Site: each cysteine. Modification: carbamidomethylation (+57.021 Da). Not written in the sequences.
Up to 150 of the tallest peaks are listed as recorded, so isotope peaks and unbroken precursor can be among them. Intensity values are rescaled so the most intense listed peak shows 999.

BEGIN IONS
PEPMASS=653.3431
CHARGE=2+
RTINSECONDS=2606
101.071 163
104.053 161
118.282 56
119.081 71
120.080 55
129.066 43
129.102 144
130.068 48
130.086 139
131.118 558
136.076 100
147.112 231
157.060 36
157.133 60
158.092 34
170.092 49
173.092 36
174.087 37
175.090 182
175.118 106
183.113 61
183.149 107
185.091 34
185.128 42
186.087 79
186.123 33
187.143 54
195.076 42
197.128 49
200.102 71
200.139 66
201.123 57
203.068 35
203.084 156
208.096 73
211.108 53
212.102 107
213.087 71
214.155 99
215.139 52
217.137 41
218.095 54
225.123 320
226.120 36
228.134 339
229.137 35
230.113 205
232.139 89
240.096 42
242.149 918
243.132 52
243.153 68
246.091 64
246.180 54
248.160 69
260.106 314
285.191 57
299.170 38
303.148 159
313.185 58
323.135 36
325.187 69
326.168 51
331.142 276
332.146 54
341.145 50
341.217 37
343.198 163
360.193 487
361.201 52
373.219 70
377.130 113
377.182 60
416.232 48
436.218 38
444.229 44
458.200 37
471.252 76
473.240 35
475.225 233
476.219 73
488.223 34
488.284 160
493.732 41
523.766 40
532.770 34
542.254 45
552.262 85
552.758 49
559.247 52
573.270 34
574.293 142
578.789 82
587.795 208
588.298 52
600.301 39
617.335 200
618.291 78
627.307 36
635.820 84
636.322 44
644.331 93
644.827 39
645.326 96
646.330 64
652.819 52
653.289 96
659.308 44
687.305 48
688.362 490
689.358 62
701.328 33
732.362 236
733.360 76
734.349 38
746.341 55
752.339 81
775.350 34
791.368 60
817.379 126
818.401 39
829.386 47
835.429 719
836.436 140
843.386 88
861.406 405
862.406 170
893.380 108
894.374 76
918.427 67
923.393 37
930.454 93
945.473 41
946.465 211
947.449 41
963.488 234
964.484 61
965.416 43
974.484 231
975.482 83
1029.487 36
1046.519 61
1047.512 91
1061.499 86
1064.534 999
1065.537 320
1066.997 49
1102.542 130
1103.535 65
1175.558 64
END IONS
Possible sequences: {"LQTQFAEQNVK": "high"}
Modified residues: none
Bond coverage: 8 of 10
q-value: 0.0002
From protein: Uncharacterized protein (AXG93_2415s1040, A0A176VWJ9)
Protein positions: 435-445
Precursor neutral mass: 1304.672 Da
Residues whose order the peaks leave open: L1-Q2, A6-E7
Annotation:
- immonium Q, 101.071
- immonium F, 120.080
- y1-18, 129.102
- y1-17, 130.086
- y1, 147.112
- int QT-18, 212.102
- a2, 214.155
- b2-17, 225.123
- int QT, 230.113
- b2, 242.149
- b2 isotope, 243.153
- y2, 246.180
- b3-18, 325.187
- b3-17, 326.168
- b3, 343.198
- int TQF, 377.182
- b4, 471.252
- y8-18^2+, 473.240
- y4, 488.284
- y9-18^2+, 523.766
- y9^2+, 532.770
- y10-18^2+, 587.795
- y10-18^2+ isotope, 588.298
- y5-17, 600.301
- precursor-18^2+, 644.331
- y6, 688.362
- b7, 818.401
- y7, 835.429
- y7 isotope, 836.436
- y8-18, 945.473
- b8, 946.465
- y8, 963.488
- y8 isotope, 964.484
- y9-18, 1046.519
- y9-17, 1047.512
- y9, 1064.534
- y9 isotope, 1065.537
- y10-17, 1175.558

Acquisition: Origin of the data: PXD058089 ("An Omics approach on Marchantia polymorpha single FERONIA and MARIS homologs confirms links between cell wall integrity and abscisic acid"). Sample from Marchantia polymorpha. Thalli with rhizoids ground, urea/DTT extraction, chloroform-methanol precipitation, trypsin digest; pooled library SCX StageTip fractionation; EASY-nLC 1200 C18 nanoLC, Q Exactive Plus, data-dependent Top15 HCD. Experimental condition: run type: fraction series; material: thallus with rhizoids; pooled conditions: Tak-1, Tak-2, Mpfer-1, Mpmri-1; extract: strong cation exchange fractionation; fraction: SCX fraction 5. Protein digestion was performed with trypsin. Acquisition: HCD on Q Exactive Plus.